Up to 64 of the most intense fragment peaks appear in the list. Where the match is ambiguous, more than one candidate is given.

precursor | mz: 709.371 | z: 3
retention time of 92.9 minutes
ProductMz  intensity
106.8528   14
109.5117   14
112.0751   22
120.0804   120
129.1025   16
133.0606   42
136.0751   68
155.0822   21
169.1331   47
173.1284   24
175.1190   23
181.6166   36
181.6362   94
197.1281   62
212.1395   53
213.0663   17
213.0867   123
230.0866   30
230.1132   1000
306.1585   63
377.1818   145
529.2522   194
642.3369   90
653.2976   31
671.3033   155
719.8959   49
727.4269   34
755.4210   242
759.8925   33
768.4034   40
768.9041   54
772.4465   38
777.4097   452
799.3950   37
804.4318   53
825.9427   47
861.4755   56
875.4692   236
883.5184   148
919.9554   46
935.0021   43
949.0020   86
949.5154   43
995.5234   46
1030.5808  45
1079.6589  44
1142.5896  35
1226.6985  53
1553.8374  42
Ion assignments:
- y1, 133.0606
- y2, 230.1132
- y3, 377.1818
- b4, 529.2522
- b5, 642.3369
- b6, 755.4210
- b7, 883.5184
- b13++, 719.8959
- b14++, 777.4097
- b15++, 825.9427
- b16++, 875.4692
- b17++, 949.0020
- y2-NH3, 213.0867
- y6-NH3, 671.3033
- b14-H2O++, 768.4034
- b14-NH3++, 768.9041
- a6, 727.4269
- int. PG, 155.0822
- int. PV-CO, 169.1331
- int. PV, 197.1281
- imm F, 120.0804
Best match: RWADIIKPGSVNTDPVFPN (0.99)
Modifications: none | Chemical formula: C97H148N26O28 | Calculated mass: 2125.0956 Da | Intensity explained: 75% | Bond coverage: 10 of 18 | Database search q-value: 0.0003 | Measured neutral mass: 2125.091 Da | Peptide ends: one end was not made by the enzyme

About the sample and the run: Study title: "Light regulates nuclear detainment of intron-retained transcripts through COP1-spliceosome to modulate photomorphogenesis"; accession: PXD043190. Sample source (organism): Arabidopsis thaliana. The protein sample was treated with trypsin for digestion. MS2 spectra: HCD, acquired on Orbitrap Fusion.